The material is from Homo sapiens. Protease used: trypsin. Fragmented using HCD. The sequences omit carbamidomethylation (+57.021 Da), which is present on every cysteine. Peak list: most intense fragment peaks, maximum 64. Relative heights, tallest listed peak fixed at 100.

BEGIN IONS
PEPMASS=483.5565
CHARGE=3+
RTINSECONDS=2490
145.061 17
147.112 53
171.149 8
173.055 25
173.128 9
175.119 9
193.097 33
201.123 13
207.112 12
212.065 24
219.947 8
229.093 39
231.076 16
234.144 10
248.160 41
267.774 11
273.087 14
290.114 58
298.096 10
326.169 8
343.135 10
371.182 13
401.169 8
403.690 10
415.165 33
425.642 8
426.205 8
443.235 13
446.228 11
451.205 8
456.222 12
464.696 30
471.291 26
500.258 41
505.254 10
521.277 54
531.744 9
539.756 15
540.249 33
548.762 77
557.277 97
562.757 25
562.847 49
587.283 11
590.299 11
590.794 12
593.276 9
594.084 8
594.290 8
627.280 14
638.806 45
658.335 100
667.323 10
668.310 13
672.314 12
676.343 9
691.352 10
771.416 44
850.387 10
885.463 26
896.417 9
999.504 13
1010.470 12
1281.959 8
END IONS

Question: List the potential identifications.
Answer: {"DGYNNNIHCLTK": 0.99}

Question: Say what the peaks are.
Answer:
mz,ion
147.11,y1
248.16,y2
521.28,y4
658.34,y5
771.42,y6
885.46,y7
443.24,y7++
999.50,y8
500.26,y8++
557.28,y9++
638.81,y10++
426.21,y10+++
667.32,y11++
173.06,b2
464.70,b8++
548.76,y9-NH3++
145.06,a2
229.09,internal-NN
298.10,internal-HC
343.14,internal-NNN
456.22,internal-NNNI